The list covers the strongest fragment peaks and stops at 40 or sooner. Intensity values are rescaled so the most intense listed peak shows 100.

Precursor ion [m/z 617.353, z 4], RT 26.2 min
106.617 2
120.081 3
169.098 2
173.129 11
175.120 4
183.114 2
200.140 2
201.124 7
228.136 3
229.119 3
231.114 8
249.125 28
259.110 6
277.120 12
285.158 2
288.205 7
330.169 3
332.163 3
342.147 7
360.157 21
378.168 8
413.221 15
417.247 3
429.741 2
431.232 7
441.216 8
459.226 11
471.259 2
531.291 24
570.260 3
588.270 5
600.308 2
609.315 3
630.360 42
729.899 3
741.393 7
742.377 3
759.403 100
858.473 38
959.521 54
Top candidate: NLGIPAVIVMPAHTPSVKVEHTR [60%]
Precursor neutral mass: 2465.383 Da
Annotation:
* 175.120 = y1
* 729.899 = y13^2+
* 228.136 = b2
* 285.158 = b3
* 200.140 = a2

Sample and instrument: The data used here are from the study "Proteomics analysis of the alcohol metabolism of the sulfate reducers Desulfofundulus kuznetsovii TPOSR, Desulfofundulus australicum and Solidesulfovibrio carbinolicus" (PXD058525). Sample conditions: material: cells; genotype: wild type; treatment: electron donor: ethanol; dose: 20 mM; medium: sulfate basal medium with cobalt and vitamin B12; time: mid-exponential phase. Protein cleavage by trypsin. Mass spectrometer: Orbitrap Exploris 480. Fragmentation method: HCD.